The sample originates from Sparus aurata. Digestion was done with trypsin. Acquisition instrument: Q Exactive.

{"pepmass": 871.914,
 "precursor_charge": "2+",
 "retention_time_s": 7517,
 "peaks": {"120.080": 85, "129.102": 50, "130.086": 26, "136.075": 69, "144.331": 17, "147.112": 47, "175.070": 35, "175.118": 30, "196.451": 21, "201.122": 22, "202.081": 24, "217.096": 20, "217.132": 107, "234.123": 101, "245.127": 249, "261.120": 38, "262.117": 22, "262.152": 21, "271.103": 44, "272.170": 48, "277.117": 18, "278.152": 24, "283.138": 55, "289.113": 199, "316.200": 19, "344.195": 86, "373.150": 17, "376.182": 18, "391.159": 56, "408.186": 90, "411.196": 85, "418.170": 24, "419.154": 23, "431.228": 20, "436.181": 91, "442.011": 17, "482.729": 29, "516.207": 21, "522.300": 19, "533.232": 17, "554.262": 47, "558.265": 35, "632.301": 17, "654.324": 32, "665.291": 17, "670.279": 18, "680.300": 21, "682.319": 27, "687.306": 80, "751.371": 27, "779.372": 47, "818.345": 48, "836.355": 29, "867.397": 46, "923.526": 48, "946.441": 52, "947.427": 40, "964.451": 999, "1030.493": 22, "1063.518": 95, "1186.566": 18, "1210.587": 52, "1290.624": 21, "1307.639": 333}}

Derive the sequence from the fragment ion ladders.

Precursor record: m/z 871.914 | charge 2+ | neutral mass 1741.813 Da.

y-ion ladder, read starting at the C-terminus, from H2O plus a proton (19.018):
y1 147.112: +128.094 = K
y2 278.152: +131.040 = M
y4 554.262: +276.110 = possibly E + F
y5 682.319: +128.057 = Q
y7 867.397: +185.078 = possibly A + N, or G + Q
y8 964.451: +97.054 = P
y9 1063.518: +99.067 = V
y10 1210.587: +147.069 = F
y11 1307.639: +97.052 = P
MH+ - last y ion: 435.18 = a gap, left open

Reading from the N-terminal end, the b series starts at a proton (1.007):
b2 175.070: +174.063 = possibly S + S
b3 289.113: +114.043 = N
b4 436.181: +147.068 = F
b5 533.232: +97.051 = P
b6 680.300: +147.068 = F
b7 779.372: +99.072 = V

So far the sequence reads [174.063 Da]NFPFVP[185.078 Da]Q[276.110 Da]MK, with masses in place of the unread parts.

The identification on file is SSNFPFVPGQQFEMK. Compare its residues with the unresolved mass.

174.063 Da is SS, whose residues add up to 174.064.
185.078 Da is GQ, whose residues add up to 185.080.
276.110 Da is FE, whose residues add up to 276.111.
The peptide's calculated mass is 1741.813 Da.

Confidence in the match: 0.99
Explained peaks:
immonium F: 120.080
y1-H2O+: 129.102
y1-NH3+: 130.086
y1+: 147.112
b2+: 175.070
internal-SN: 202.081
internal-FP-CO: 217.132
internal-NF-CO: 234.123
internal-FP: 245.127
a3+: 261.120
internal-NF: 262.117
b3-H2O+: 271.103
internal-FE: 277.117
y2+: 278.152
internal-PGQ: 283.138
b3+: 289.113
internal-PFV: 344.195
a4+: 408.186
internal-PGQQ: 411.196
b4-H2O+: 418.170
b4-NH3+: 419.154
b4+: 436.181
y8++: 482.729
b5-NH3+: 516.207
b5+: 533.232
y4+: 554.262
internal-PGQQF: 558.265
y11++: 654.324
y5-NH3+: 665.291
b6+: 680.300
y5+: 682.319
internal-PGQQFE: 687.306
a7+: 751.371
b7+: 779.372
y7+: 867.397
y8-H2O+: 946.441
y8-NH3+: 947.427
y8+: 964.451
y9+: 1063.518
y10+: 1210.587
y11-NH3+: 1290.624
y11+: 1307.639